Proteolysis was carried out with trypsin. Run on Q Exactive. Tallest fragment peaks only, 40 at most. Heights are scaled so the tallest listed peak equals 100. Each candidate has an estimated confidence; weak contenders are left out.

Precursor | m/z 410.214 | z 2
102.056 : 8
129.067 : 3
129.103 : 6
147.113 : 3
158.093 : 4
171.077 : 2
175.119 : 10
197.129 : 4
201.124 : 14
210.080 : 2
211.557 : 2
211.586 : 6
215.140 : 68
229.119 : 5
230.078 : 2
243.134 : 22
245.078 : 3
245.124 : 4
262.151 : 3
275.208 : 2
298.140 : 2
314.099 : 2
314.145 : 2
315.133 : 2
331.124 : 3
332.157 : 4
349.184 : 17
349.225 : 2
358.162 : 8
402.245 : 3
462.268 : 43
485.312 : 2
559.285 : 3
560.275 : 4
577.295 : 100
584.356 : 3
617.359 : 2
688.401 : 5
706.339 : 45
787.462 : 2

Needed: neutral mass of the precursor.
818.413 Da, which is the difference m/z − 1.00728 multiplied by 2.

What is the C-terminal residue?
Arginine, R.

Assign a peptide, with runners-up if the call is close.
LEDLSSR
Assignment confidence: 99%

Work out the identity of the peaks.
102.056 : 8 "imm E"
129.067 : 3 "none"
129.103 : 6 "none"
147.113 : 3 "none"
158.093 : 4 "y1-NH3"
171.077 : 2 "none"
175.119 : 10 "y1"
197.129 : 4 "none"
201.124 : 14 "internal LS"
210.080 : 2 "none"
211.557 : 2 "none"
211.586 : 6 "none"
215.140 : 68 "a2"
229.119 : 5 "internal DL"
230.078 : 2 "none"
243.134 : 22 "b2"
245.078 : 3 "internal ED"
245.124 : 4 "y2-NH3"
262.151 : 3 "y2"
275.208 : 2 "none"
298.140 : 2 "none"
314.099 : 2 "none"
314.145 : 2 "none"
315.133 : 2 "none"
331.124 : 3 "none"
332.157 : 4 "y3-NH3"
349.184 : 17 "y3"
349.225 : 2 "none"
358.162 : 8 "b3"
402.245 : 3 "none"
462.268 : 43 "y4"
485.312 : 2 "none"
559.285 : 3 "y5-H2O"
560.275 : 4 "none"
577.295 : 100 "y5"
584.356 : 3 "none"
617.359 : 2 "none"
688.401 : 5 "none"
706.339 : 45 "y6"
787.462 : 2 "none"